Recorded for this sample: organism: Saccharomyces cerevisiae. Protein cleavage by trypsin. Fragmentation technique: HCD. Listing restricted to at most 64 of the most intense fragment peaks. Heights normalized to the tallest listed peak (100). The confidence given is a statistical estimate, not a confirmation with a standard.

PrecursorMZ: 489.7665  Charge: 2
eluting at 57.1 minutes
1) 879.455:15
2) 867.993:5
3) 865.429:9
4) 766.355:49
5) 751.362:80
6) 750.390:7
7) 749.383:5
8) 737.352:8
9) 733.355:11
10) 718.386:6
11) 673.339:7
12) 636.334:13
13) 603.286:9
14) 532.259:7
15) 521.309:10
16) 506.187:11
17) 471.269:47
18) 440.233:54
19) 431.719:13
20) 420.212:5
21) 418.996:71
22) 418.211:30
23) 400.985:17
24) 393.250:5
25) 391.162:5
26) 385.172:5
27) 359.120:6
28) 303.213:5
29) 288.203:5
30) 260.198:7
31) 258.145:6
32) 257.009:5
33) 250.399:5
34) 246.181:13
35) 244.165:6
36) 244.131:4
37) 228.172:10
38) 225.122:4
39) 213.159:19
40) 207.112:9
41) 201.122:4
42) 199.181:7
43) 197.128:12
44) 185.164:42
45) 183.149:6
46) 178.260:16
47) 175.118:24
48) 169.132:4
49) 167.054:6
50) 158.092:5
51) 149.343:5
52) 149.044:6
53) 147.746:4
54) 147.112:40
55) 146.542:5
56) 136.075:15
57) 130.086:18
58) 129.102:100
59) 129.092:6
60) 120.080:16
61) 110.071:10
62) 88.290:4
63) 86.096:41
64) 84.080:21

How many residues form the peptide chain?
9 amino acid residues.

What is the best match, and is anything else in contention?
VKDDGAFVK
Certainty: 0.99
Runners-up: none

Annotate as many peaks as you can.
147.112: y1
246.181: y2
393.250: y3
521.309: y5
636.334: y6
751.362: y7
879.455: y8
440.233: y8^2+
228.172: b2
733.355: b7
129.102: y1-18
130.086: y1-17
431.719: y8-17^2+
359.120: int(DDGA)
391.162: int(DGAF)
84.080: imm K-17
120.080: imm F

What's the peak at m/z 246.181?
m/z: 246.181 | Ion: y2 | Description: the last 2 residues (VK), charge 1+

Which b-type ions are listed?
b2 and b7.

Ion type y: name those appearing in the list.
y1, y2, y3, y5, y6, y7 and y8.